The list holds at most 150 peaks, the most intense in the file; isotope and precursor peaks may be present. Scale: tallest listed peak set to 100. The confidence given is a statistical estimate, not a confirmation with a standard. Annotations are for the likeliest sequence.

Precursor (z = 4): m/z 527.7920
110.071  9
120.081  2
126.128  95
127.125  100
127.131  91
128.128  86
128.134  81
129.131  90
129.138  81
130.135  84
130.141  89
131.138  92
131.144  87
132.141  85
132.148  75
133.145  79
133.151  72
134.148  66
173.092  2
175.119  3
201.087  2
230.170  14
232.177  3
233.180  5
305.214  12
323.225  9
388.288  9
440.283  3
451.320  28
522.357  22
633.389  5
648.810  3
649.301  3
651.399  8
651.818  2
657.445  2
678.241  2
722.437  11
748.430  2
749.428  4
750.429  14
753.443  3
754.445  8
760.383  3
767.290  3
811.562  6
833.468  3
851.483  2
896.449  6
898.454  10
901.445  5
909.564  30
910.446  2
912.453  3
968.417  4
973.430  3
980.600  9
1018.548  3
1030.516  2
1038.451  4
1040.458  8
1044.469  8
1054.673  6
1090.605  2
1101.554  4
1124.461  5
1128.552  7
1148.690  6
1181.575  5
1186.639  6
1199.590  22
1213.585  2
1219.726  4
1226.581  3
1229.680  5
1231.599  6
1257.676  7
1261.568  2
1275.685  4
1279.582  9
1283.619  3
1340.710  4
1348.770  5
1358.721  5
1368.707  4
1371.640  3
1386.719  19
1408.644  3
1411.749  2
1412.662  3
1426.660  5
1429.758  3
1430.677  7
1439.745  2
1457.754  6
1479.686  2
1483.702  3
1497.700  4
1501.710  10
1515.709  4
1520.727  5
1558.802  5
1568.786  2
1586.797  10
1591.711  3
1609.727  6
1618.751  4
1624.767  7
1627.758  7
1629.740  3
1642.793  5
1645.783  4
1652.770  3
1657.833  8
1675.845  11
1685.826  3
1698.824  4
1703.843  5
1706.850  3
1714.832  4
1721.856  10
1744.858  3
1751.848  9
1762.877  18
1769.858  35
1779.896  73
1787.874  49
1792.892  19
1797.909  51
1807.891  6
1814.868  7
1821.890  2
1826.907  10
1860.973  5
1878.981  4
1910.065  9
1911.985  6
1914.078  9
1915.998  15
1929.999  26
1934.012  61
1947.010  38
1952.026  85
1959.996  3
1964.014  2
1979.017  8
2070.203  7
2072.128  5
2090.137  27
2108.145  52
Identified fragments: y1 +K[TMTpro] = 451.32; y2 +A = 522.36; y3 +E = 651.40; y4 +A = 722.44; y8 = 1128.55; y9 +A = 1199.59; y11 +GD = 1371.64; b3 +[TMTpro]-K[TMTpro]GD = 909.56; b4 +A = 980.60; b6 +PA = 1148.69; b7 +A = 1219.73; b8 +E[Cation:Ca] = 1386.72; b9 +A = 1457.75; b10 +E = 1586.80; b11 +A = 1657.83; y3-H2O = 633.39; y9-H2O = 1181.58; y10-H2O²⁺ = 648.81; y10-NH3²⁺ = 649.30; b8-H2O = 1368.71; b9-H2O = 1439.75; b10-H2O = 1568.79; a8 = 1358.72; a9 = 1429.76; a10 = 1558.80; p = 2108.15; whole tag = 305.21; tag reporter = 126.13; tag reporter = 127.13; tag reporter = 127.13; tag reporter = 128.13; tag reporter = 128.13; tag reporter = 129.13; tag reporter = 129.14; tag reporter = 130.14; tag reporter = 130.14; tag reporter = 131.14; tag reporter = 131.14; tag reporter = 132.14; tag reporter = 132.15; tag reporter = 133.15; tag reporter = 133.15; tag reporter = 134.15
Call: [TMTpro]-K[TMTpro]GDAPAAEAEAK[TMTpro] with a calcium ion in place of two protons (+37.947 Da) (unlocalised) 90%
Protein match: Neuromodulin (Gap43, P07936); Taxon: Rattus norvegicus

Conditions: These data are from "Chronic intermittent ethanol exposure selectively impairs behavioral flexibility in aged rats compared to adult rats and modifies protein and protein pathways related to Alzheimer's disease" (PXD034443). The sample derives from Rattus norvegicus. Sample conditions: material: hippocampus; time: young adult (8 weeks old at start); tmt mix: ethanol gavage and water gavage rats; fraction: 24. The protease here was trypsin. Mass spectrometer: Q Exactive HF.